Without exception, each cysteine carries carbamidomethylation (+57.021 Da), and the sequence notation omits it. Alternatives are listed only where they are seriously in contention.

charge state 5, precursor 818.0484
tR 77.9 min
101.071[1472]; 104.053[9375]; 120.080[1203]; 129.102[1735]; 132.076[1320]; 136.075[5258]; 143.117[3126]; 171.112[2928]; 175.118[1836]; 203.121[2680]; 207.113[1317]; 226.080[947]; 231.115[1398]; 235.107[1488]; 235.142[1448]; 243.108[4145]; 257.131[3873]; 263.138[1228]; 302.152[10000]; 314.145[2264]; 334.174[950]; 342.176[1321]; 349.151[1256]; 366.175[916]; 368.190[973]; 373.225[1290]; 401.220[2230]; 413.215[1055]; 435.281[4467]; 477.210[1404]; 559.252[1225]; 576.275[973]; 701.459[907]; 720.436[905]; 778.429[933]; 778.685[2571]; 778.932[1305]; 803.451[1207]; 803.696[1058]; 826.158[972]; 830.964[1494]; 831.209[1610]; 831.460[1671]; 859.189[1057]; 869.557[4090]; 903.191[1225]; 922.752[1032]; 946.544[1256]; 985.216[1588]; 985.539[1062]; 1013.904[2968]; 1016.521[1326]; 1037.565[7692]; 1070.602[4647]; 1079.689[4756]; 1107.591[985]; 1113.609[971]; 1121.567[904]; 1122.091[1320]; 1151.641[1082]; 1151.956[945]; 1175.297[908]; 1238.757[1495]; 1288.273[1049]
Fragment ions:
ion	m/z
y1 +R	175.118
y6	701.459
y8 +PA	869.557
y8²⁺	435.281
y10 +PI	1079.689
y23³⁺	826.158
y24²⁺ +V	1288.273
y24³⁺	859.189
y26³⁺ +MM	946.544
y28³⁺ +SD	1013.904
y29³⁺ +A	1037.565
y30³⁺ +V	1070.602
b2 +GL	171.112
b3 +M	302.152
b4 +V	401.220
a2	143.117
a4	373.225
internal MV-CO	203.121
internal YA-CO	207.113
internal MV	231.115
internal YA	235.107
internal VY-CO	235.142
internal NQ	243.108
internal VY	263.138
internal ANQ	314.145
internal VYA	334.174
internal NQV	342.176
internal YAN	349.151
internal ANQV	413.215
internal YANQ	477.210
Imm-Q	101.071
Imm-M	104.053
Imm-Y	136.075
Possible sequences:
#1 GLMVYANQVASDMMVSLMKTLKVHSSGKPIPASVVLKR (fairly confident, 90%)
Formula: C180H309N49O50S4; Intensity explained: 70%; Bonds covered: 13 of 37; Protein: A-kinase anchor protein 4 (AKAP4, Q5JQC9); Organism: Homo sapiens; Order taken from the database: G1-L2, Y5-Q8, S11-D12, S16-K28, P29-I30, P31-A32, S33-K37

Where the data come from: organism=Homo sapiens. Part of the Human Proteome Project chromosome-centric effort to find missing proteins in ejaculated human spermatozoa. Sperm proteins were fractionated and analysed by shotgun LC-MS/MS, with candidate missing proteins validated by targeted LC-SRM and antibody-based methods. Sample details: material: ejaculated spermatozoa. The protein sample was treated with trypsin for digestion. The data were collected using HCD fragmentation.